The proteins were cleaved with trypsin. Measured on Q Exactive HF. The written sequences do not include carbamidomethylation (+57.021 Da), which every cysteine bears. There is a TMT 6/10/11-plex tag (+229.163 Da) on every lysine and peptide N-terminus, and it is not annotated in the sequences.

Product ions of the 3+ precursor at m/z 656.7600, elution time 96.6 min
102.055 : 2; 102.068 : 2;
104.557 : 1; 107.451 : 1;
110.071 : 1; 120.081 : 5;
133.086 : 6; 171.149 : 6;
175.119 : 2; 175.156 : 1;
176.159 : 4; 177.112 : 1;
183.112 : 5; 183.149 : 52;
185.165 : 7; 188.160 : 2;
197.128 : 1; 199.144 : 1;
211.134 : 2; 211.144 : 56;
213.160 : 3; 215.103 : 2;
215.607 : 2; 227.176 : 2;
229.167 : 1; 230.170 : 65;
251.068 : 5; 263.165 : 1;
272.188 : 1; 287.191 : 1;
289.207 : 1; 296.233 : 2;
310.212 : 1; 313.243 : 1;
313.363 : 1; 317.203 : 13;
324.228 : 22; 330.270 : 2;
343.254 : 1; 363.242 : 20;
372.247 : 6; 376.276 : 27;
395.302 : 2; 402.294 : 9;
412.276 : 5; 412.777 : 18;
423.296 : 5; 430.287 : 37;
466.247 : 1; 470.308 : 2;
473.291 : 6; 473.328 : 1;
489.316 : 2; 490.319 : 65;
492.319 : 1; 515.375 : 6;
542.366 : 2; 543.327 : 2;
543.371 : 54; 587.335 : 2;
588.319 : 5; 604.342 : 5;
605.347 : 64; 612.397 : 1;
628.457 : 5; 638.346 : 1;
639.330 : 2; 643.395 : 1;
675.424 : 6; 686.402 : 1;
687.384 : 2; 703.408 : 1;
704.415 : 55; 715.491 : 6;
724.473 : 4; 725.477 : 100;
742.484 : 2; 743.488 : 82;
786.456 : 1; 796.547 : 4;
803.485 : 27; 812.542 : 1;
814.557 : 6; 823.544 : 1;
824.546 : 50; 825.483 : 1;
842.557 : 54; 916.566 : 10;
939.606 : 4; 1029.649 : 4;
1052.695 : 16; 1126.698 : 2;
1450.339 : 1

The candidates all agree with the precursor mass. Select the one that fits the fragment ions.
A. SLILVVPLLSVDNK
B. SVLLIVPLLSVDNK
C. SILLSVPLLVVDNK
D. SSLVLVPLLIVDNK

Answer: C

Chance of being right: 0.99
Marked peaks:
y1: 376.28
y2: 490.32
y3: 605.35
y4: 704.42
y5: 803.49
y6: 916.57
y7: 1029.65
y8: 1126.70
b1: 317.20
b2: 430.29
b3: 543.37
b5: 743.49
b6: 842.56
b7: 939.61
b8: 1052.70
y2-NH3: 473.29
y3-H2O: 587.34
y3-NH3: 588.32
y4-H2O: 686.40
y4-NH3: 687.38
y5-NH3: 786.46
b2-H2O: 412.28
b5-H2O: 725.48
b6-H2O: 824.55
a1: 289.21
a2: 402.29
a3: 515.38
a5: 715.49
a6: 814.56
internal VV-CO: 171.15
internal PL-CO: 183.15
internal LV-CO: 185.17
internal VP: 197.13
internal VV: 199.14
internal PL: 211.14
internal LV: 213.16
internal VD: 215.10
internal IL: 227.18
internal VPL: 310.21
internal PLL: 324.23
internal VPLL: 423.30
whole tag: 230.17